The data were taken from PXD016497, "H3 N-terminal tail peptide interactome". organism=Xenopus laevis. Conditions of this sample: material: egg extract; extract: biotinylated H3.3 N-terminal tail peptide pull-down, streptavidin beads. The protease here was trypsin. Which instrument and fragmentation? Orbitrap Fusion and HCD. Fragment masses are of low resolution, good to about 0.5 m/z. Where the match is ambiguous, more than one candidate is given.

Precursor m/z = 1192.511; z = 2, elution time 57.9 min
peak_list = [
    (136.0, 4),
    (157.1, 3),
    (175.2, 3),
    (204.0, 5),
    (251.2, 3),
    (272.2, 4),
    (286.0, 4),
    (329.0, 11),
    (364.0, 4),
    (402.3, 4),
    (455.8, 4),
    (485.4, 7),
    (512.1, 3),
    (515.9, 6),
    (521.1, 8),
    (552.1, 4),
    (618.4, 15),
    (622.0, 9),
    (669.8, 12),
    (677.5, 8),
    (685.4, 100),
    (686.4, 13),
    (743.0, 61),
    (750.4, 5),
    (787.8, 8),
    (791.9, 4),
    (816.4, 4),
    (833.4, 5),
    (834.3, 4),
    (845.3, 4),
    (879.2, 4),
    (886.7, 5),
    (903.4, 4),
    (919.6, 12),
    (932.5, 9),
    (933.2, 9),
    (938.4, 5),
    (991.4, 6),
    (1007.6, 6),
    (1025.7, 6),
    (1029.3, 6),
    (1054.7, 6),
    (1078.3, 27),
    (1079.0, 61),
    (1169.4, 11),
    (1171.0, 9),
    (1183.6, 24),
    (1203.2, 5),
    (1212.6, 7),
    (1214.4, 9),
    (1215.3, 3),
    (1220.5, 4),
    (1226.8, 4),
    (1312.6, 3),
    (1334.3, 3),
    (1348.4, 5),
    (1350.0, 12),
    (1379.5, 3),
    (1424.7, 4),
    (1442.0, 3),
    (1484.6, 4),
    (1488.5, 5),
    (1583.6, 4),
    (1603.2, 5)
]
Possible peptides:
1. [Acetyl]-ADYETYDDQAYSSFGGSRGPR - 0.99
PTMs: acetylation on the N-terminus
Explained intensity: 48%
Bond coverage: 11 of 20
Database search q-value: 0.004
From protein: Eukaryotic translation initiation factor 4H (eif4h.S, Q6PAA5)
Residues: 2-22
Measured neutral mass: 2383.007 Da
Peaks accounted for: 175.2: y1; 272.2: y2; 329.0: y3; 485.4: y4; 833.4: y8; 1007.6: y10; 685.4: y13++; 1484.6: y14; 743.0: y14++; 932.5: y17++; 1078.3: y19++; 521.1: b4; 1214.4: b10; 157.1: y1-H2O; 816.4: y8-NH3; 903.4: y9-NH3; 364.0: a3; 1183.6: prec-H2O++; 136.0: immonium Y; 1215.3: b10 isotope